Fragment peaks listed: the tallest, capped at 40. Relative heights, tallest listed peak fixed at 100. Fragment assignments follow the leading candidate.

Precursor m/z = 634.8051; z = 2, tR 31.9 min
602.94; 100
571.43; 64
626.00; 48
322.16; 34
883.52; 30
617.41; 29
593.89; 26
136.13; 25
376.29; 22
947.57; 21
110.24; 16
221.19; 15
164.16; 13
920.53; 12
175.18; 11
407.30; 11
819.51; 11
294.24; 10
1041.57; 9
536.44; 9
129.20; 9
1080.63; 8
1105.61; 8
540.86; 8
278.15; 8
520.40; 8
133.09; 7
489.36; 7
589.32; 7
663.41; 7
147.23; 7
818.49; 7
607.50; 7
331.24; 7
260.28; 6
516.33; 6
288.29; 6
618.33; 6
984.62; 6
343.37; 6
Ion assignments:
175.18,y1
288.29,y2
947.57,y8
1105.61,y10
164.16,b1
221.19,b2
322.16,b3
489.36,y4-NH3
136.13,a1
294.24,a3
520.40,a5
626.00,precursor-H2O++
110.24,imm H
First choice: [Delta:H(2)C(2)]-HGTPEQSAM[Oxidation]IR - 0.80
Measured neutral mass: 1267.596 Da

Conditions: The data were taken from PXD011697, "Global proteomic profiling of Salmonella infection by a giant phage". Conditions of this sample: organism: Salmonella enterica serovar Typhimurium; material: cells; medium: M9CA medium with glucose. The protease here was trypsin. The mass spectrometer was Orbitrap Fusion Lumos. Low-resolution MS/MS; allow 0.5 m/z on fragment masses.